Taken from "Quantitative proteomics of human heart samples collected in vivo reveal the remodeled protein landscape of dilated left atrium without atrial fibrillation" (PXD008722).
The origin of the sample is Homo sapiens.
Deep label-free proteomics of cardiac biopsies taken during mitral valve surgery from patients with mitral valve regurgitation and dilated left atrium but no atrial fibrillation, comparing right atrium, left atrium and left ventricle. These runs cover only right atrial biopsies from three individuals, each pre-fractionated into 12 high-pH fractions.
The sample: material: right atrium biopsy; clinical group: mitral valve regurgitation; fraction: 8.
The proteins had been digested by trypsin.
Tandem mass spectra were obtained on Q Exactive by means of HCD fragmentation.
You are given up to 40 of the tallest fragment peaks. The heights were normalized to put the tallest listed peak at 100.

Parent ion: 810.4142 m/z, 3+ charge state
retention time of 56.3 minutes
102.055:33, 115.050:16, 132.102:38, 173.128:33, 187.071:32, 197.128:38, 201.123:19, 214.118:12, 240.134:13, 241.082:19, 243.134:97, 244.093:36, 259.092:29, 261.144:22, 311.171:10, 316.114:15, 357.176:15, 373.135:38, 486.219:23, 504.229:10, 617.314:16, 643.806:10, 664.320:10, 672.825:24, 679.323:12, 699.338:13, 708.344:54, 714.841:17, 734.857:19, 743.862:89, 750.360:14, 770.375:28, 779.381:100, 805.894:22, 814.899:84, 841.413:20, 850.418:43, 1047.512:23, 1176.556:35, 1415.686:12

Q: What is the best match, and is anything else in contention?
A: SLTEEM(ox)ALREPAAAAAALLGGEEI (0.99)

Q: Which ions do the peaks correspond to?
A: immonium E (102.055), internal GG (115.050), y1 (132.102), a2 (173.128), internal GE (187.071), b2 (201.123), internal AAA (214.118), internal PAA (240.134), internal EE-H2O (241.082), y2-H2O (243.134), internal GGE (244.093), internal EE (259.092), y2 (261.144), internal PAAA (311.171), internal GEE (316.114), internal LGGE (357.176), internal GGEE (373.135), y5-H2O (486.219), y5 (504.229), y6 (617.314), b12++ (672.825), b13-H2O++ (699.338), b13++ (708.344), b14-H2O++ (734.857), b14++ (743.862), b15-H2O++ (770.375), b15++ (779.381), b16-H2O++ (805.894), b16++ (814.899), b17-H2O++ (841.413), b17++ (850.418), b9 (1047.512), b10 (1176.556), b13 (1415.686)

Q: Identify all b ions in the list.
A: b2, b9, b10, b12, b13, b14, b15, b16 and b17.

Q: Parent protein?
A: Dickkopf-related protein 3 (DKK3, Q9UBP4), residues 327 to 350.